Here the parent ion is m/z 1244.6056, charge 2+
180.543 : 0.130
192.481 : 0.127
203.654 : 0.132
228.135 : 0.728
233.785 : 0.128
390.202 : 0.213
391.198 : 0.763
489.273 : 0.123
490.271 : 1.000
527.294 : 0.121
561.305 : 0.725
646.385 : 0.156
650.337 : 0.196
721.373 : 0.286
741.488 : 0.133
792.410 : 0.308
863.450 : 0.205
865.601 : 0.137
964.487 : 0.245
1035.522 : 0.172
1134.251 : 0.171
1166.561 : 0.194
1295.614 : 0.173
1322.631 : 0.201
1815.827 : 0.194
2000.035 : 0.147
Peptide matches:
* [Carbamyl]-LAYVALDFEQEMATAAASSSLEK, probability 0.90
Intensity explained: 73%
Bonds covered: 12 of 22
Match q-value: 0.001
Peak labels: b2 (228.135); b3 (391.198); b4 (490.271); b5 (561.305); y6 (650.337); y7 (721.373); y8 (792.410); y9 (863.450); y10 (964.487); y11 (1035.522); y12 (1166.561); y13 (1295.614); b11 (1322.631)

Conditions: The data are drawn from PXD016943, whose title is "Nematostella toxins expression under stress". The material is from Nematostella vectensis. Experimental condition: material: whole polyps (3 females pooled); strain: North Carolina population; treatment: control (20 °C, normal conditions). Peptides were generated by digestion with trypsin. The instrument was Q Exactive, and the fragmentation method was HCD.